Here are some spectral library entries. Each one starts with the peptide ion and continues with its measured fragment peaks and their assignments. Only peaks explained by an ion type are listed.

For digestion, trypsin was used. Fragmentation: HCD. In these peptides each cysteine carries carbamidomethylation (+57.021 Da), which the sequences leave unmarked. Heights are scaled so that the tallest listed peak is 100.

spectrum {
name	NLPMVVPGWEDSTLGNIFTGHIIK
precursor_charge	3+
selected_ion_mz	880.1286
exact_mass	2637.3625
"MZ","Intensity","annotation"
"147.112","6","y1+"
"159.092","11","imm(W)"
"200.139","79","a2+"
"201.106","23","internal PM-CO"
"228.134","21","b2+"
"229.101","62","internal PM"
"260.197","5","y2+"
"325.187","8","b3+"
"328.169","100","internal PMV"
"341.161","9","internal PGW"
"373.280","6","y3+"
"399.242","24","y7-H2O++"
"427.237","42","internal PMVV"
"470.204","19","internal PGWE"
"510.337","6","y4+"
"555.297","6","b5+"
"567.361","12","y5+"
"585.230","27","internal PGWED"
"668.411","15","y6+"
"815.479","38","y7+"
"928.560","11","y8+"
"984.006","5","y18-H2O++"
"984.502","9","y18-NH3++"
"993.010","55","y18++"
"1099.627","48","y10+"
"1212.709","14","y11+"
"1313.764","8","y12+"
"1400.786","13","y13+"
"1515.816","11","y14+"
"1644.864","8","y15+"
"1645.866","9","y15+ isotope"
"1985.031","27","y18+"
}
Certainty: 99%

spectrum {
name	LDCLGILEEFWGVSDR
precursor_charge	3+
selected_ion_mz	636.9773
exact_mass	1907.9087
"MZ","Intensity","annotation"
"159.092","51","imm(W)"
"175.120","26","y1+"
"201.123","9","a2+"
"243.134","9","internal LE"
"244.107","5","internal WG"
"259.092","5","internal EE"
"331.143","7","internal CLG"
"351.662","7","y6-NH3++"
"372.177","6","internal LEE"
"377.178","22","y3+"
"389.151","7","b3+"
"476.248","15","y4+"
"533.266","100","y5+"
"541.245","6","b5-H2O+"
"559.255","14","b5+"
"672.340","16","b6+"
"719.348","55","y6+"
"866.418","18","y7+"
"995.460","6","y8+"
"1124.504","5","y9+"
}
Certainty: 99%

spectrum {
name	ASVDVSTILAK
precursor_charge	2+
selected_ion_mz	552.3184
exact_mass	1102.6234
"MZ","Intensity","annotation"
"147.113","19","y1+"
"159.076","27","b2+"
"159.113","27","internal SV-CO"
"169.097","6","internal SV-H2O"
"187.108","24","internal SV"
"200.140","11","y2-H2O+"
"201.124","12","y2-NH3+"
"215.103","23","internal VD"
"215.139","3","internal TI"
"218.150","17","y2+"
"240.134","21","b3-H2O+"
"258.144","3","b3+"
"284.160","8","internal STI-H2O"
"302.135","13","internal SVD"
"302.172","7","internal STI"
"331.234","23","y3+"
"355.162","7","b4-H2O+"
"373.171","16","b4+"
"403.182","3","internal DVST"
"415.257","6","internal STIL"
"444.318","10","y4+"
"545.364","13","y5+"
"632.398","60","y6+"
"731.466","42","y7+"
"846.493","100","y8+"
"945.559","23","y9+"
"1032.595","6","y10+"
}
Certainty: 99%

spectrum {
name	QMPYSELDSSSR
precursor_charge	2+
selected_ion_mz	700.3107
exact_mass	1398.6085
"MZ","Intensity","annotation"
"175.119","9","y1+"
"232.111","23","a2+"
"233.128","32","internal PY-CO"
"242.095","15","b2-H2O+"
"260.105","11","b2+"
"261.124","10","internal PY"
"340.133","6","b3-NH3+"
"348.155","7","internal PYS"
"436.214","28","y4+"
"477.199","3","internal PYSE"
"551.237","12","y5+"
"561.760","6","y10-H2O++"
"570.762","20","y10++"
"664.324","16","y6+"
"691.301","18","precursor-H2O++"
"793.367","15","y7+"
"862.386","3","y8-H2O+"
"880.398","47","y8+"
"1043.466","23","y9+"
"1122.505","3","y10-H2O+"
"1123.489","5","y10-NH3+"
"1140.515","100","y10+"
}
Certainty: 99%